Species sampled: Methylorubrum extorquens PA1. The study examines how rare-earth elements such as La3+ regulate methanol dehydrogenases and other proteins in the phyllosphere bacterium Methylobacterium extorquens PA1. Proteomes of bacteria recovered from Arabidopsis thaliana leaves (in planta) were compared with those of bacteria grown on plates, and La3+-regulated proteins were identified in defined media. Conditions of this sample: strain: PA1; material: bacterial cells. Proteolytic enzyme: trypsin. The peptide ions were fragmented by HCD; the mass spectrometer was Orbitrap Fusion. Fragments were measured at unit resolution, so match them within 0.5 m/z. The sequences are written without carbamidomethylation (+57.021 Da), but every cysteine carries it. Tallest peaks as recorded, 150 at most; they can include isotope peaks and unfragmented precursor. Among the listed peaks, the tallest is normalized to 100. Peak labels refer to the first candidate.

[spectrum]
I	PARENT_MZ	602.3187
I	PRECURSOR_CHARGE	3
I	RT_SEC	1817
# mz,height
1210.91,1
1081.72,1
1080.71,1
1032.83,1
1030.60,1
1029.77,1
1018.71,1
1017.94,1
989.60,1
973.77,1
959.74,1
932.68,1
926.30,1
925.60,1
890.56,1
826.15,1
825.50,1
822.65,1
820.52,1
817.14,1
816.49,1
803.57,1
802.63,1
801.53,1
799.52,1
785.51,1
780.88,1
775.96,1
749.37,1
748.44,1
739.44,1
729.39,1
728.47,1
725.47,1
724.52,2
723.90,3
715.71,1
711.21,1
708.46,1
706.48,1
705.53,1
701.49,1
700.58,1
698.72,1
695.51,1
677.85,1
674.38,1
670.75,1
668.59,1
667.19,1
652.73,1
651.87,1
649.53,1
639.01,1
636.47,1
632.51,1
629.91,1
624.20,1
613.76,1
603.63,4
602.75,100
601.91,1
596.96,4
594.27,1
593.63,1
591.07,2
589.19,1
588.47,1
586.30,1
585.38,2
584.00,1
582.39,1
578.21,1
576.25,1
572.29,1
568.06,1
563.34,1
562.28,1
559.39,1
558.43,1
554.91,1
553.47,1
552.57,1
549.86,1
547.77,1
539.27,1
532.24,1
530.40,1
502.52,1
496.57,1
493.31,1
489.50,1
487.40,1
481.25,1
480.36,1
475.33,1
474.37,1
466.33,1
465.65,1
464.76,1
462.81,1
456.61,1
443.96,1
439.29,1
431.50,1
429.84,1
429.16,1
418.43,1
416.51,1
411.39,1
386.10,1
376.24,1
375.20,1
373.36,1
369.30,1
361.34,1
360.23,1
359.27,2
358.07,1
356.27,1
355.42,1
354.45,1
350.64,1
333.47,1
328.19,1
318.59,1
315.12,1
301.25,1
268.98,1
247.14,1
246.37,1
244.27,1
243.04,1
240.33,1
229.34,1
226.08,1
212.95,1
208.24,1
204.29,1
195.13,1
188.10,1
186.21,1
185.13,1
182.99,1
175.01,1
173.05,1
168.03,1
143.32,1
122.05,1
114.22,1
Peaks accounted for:
- 246.37: y2
- 359.27: y3
- 474.37: y4
- 700.58: y6
- 493.31: y8++
- 549.86: y9++
- 585.38: y10++
- 670.75: y12++
- 195.13: b2
- 466.33: b4
- 636.47: b6
- 820.52: b8
- 475.33: b9++
- 553.47: b10++
- 723.90: b13++
- 780.88: b14++
- 360.23: y3 isotope
- 701.49: y6 isotope
Top hit: GHRDAVALERPEDLAR
Match confidence: very strong
Modifications: none
Formula: C75H125N27O25
Error: +0.2 ppm
Cleavages seen: 10 of 15
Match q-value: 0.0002
Protein match: UDP-N-acetylmuramate--L-alanine ligase (murC, A9VWV4)
Residues: 417-432
Taxon: Methylorubrum extorquens
Precursor neutral mass: 1803.934 Da